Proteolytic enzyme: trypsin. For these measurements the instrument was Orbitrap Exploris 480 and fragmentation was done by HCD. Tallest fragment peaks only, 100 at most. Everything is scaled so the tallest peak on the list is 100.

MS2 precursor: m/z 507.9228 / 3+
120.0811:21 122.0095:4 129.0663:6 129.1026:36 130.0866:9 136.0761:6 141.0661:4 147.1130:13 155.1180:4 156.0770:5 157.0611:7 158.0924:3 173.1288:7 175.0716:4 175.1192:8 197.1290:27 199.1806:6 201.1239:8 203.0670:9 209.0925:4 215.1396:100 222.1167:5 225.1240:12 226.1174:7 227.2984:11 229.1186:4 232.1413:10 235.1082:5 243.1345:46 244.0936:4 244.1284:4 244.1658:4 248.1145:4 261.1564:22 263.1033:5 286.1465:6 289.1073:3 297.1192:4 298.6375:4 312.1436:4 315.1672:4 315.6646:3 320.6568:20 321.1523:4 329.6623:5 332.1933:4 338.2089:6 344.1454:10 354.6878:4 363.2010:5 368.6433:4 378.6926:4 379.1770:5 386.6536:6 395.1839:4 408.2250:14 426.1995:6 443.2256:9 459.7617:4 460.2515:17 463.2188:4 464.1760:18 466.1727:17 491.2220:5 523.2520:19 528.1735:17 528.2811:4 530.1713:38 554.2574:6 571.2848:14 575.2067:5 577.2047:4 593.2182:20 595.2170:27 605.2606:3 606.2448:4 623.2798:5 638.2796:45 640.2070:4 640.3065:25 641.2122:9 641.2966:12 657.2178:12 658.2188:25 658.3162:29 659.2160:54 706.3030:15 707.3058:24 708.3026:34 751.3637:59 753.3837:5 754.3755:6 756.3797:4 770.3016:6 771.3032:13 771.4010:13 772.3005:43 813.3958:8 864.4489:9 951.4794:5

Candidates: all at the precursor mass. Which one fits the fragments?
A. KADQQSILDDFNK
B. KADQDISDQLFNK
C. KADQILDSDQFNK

A, KADQQSILDDFNK. Per candidate, the matched b and y ions number 16 for A, 6 for B and 6 for C.

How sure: very strong
Interpreted peaks: 147.1130 y(1) +K, 261.1564 y(2) +N, 408.2250 y(3) +F, 523.2520 y(4) +D, 638.2796 y(5) +D, 751.3637 y(6) +L, 864.4489 y(7) +I, 951.4794 y(8) +S, 315.1672 b(3) +KAD, 443.2256 b(4) +Q, 222.1167 b(4)++, 571.2848 b(5) +Q, 286.1465 b(5)++, 658.3162 b(6) +S, 329.6623 b(6)++, 771.4010 b(7) +I, 129.1026 y(1)-H2O, 130.0866 y(1)-NH3, 244.1284 y(2)-NH3, 426.1995 b(4)-NH3, 554.2574 b(5)-NH3, 640.3065 b(6)-H2O, 641.2966 b(6)-NH3, 320.6568 b(6)-H2O++, 321.1523 b(6)-NH3++, 753.3837 b(7)-H2O, 754.3755 b(7)-NH3, 344.1454 int. LDD, 120.0811 imm(F)